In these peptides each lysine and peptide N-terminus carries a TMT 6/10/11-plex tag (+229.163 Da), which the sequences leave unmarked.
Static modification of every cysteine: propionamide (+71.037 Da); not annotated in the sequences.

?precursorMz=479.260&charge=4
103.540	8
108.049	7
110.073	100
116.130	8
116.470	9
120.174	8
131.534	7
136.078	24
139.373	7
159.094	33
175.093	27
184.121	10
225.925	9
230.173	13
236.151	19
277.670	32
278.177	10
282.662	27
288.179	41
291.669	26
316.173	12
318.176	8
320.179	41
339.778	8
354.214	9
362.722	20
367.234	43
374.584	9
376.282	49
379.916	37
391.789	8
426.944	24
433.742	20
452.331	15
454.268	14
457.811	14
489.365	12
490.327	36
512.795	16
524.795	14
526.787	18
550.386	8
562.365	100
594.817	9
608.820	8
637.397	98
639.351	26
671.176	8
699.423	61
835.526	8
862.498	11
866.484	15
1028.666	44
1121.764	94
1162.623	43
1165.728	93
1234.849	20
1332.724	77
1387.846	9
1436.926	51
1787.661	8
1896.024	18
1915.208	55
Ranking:
* HSQGINWYHWK | secure, 99%
Modifications: only the fixed ones
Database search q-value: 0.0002
Protein: Tenascin-R (Tnr, Q8BYI9)
Position in protein: 1317-1327
Precursor neutral mass: 1913.011 Da
Residues whose order the peaks leave open: none
Fragment ions:
103.540	8 <unknown>
108.049	7 <unknown>
110.073	100 <immonium H>
116.130	8 <unknown>
116.470	9 <unknown>
120.174	8 <unknown>
131.534	7 <unknown>
136.078	24 <immonium Y>
139.373	7 <unknown>
159.094	33 <immonium W>
175.093	27 <unknown>
184.121	10 <b1 2+>
225.925	9 <unknown>
230.173	13 <intact tag>
236.151	19 <unknown>
277.670	32 <unknown>
278.177	10 <unknown>
282.662	27 <b3-H2O 2+>
288.179	41 <unknown>
291.669	26 <b3 2+>
316.173	12 <unknown>
318.176	8 <unknown>
320.179	41 <b4 2+>
339.778	8 <unknown>
354.214	9 <unknown>
362.722	20 <unknown>
367.234	43 <b1>
374.584	9 <unknown>
376.282	49 <y1>
379.916	37 <unknown>
391.789	8 <unknown>
426.944	24 <unknown>
433.742	20 <b6 2+>
452.331	15 <unknown>
454.268	14 <b2>
457.811	14 <unknown>
489.365	12 <unknown>
490.327	36 <unknown>
512.795	16 <unknown>
524.795	14 <y5 2+>
526.787	18 <b7 2+>
550.386	8 <unknown>
562.365	100 <y2>
594.817	9 <unknown>
608.820	8 <unknown>
637.397	98 <unknown>
639.351	26 <b4>
671.176	8 <unknown>
699.423	61 <y3>
835.526	8 <unknown>
862.498	11 <y4>
866.484	15 <b6>
1028.666	44 <unknown>
1121.764	94 <unknown>
1162.623	43 <y6>
1165.728	93 <unknown>
1234.849	20 <unknown>
1332.724	77 <y8>
1387.846	9 <unknown>
1436.926	51 <unknown>
1787.661	8 <unknown>
1896.024	18 <unknown>
1915.208	55 <unknown>

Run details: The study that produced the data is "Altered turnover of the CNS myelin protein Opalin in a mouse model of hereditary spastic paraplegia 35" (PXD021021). The sample under study is from Mus musculus. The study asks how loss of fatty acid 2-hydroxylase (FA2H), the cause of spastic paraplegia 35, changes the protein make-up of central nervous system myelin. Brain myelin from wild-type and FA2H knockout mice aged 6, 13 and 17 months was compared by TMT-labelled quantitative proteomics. Recorded for this sample: material: brain myelin; mixed conditions: wild type and FA2H knockout at 6, 13 and 17 months. Enzymatic digestion was performed using trypsin. Data acquired on LTQ Orbitrap Velos. Fragments with a clear isotope pattern were recalculated as singly charged ions.